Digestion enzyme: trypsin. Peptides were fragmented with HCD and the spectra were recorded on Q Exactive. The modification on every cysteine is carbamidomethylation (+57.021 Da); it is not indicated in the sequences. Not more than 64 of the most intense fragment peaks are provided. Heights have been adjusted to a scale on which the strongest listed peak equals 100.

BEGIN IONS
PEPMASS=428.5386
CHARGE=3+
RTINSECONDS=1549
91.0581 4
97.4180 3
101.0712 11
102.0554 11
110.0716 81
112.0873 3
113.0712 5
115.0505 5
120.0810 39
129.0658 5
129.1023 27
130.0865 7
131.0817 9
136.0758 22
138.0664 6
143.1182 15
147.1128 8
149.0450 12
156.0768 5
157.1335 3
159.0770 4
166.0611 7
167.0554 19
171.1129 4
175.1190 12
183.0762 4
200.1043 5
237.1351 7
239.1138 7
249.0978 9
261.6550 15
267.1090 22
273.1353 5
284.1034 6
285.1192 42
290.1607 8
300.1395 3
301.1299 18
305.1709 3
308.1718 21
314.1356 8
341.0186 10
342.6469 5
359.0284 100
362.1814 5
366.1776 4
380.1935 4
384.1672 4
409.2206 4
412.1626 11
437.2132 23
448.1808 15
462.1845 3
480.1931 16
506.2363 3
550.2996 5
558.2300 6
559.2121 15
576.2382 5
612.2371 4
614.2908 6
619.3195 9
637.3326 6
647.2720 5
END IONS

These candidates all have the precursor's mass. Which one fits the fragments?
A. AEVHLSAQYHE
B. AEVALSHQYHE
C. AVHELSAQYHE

Selected: C, AVHELSAQYHE. Number of matched b and y ions: 7 for A, 3 for B and 9 for C.

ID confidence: secure
Fragment matches: 285.1192 = y2, 448.1808 = y3, 576.2382 = y4, 647.2720 = y5, 171.1129 = b2, 308.1718 = b3, 437.2132 = b4, 550.2996 = b5, 637.3326 = b6, 267.1090 = y2-H2O, 558.2300 = y4-H2O, 559.2121 = y4-NH3, 290.1607 = b3-H2O, 619.3195 = b6-H2O, 143.1182 = a2, 409.2206 = a4, 362.1814 = HEL-H2O internal, 366.1776 = VHE internal, 380.1935 = HEL internal, 101.0712 = imm Q, 102.0554 = imm E, 110.0716 = imm H, 136.0758 = imm Y